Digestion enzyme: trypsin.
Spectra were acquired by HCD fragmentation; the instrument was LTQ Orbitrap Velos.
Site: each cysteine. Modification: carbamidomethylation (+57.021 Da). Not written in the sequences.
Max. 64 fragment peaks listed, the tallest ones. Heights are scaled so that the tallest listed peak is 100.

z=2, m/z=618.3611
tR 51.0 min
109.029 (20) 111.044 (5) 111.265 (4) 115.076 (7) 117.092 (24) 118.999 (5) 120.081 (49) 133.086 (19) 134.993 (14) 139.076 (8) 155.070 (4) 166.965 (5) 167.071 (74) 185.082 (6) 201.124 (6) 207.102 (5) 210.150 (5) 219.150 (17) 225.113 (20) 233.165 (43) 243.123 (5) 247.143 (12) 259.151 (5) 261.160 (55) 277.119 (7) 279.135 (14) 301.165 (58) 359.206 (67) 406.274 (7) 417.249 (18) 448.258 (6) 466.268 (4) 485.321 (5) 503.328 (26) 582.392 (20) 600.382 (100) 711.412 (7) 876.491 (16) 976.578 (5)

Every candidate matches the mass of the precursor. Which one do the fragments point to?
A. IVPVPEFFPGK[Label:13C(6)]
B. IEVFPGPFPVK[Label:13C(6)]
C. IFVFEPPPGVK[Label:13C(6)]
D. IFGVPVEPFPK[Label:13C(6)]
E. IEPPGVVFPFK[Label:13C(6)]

Option C, IFVFEPPPGVK[Label:13C(6)]. b and y ions matched in the spectrum: 0 for A, 0 for B, 5 for C, 2 for D and 0 for E.

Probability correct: 0.99
Labelled peaks:
600.382 → y6
261.160 → b2
120.081 → imm F
233.165 → a2
503.328 → y5
876.491 → y8
711.412 → y7-18
406.274 → y4
448.258 → int. PPPGV